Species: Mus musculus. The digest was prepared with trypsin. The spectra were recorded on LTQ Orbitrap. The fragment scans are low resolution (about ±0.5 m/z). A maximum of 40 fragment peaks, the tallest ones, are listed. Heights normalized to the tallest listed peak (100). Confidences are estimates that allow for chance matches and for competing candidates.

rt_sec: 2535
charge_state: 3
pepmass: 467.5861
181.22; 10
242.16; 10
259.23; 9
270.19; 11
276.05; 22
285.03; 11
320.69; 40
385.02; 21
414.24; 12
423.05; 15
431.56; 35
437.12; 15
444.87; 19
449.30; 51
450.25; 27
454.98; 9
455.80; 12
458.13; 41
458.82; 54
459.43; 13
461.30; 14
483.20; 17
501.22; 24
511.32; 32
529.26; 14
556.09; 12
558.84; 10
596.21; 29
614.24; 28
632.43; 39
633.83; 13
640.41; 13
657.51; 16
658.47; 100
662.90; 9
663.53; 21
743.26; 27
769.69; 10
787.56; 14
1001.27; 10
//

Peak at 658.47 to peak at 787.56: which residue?
Gap: 129.09 | Match: glutamate (E) | Residue mass: 129.04

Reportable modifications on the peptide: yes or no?
Yes: a heavy SILAC label on K10 and a heavy SILAC label on K11.

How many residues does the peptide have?
The peptide has 11 residues.

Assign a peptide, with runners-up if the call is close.
HFESLEEELK(+6)K(+6) (prob. 99%)

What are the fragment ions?
529.26,y4
658.47,y5
787.56,y6
558.84,y9++
632.43,y10++
285.03,b2
414.24,b3
614.24,b5
743.26,b6
437.12,b7++
1001.27,b8
270.19,y2-NH3
511.32,y4-H2O
320.69,y5-H2O++
483.20,b4-H2O
501.22,b4 or b8++

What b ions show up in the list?
b2, b3, b5, b6, b7 and b8.

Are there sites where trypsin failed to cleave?
None were missed.

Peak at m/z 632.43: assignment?
Ion y10++ is the peak at m/z 632.43: the last 10 residues (FESLEEELKK), charge 2+.

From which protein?
Leucine zipper protein 1 (Luzp1, Q8R4U7), residues 305 to 315.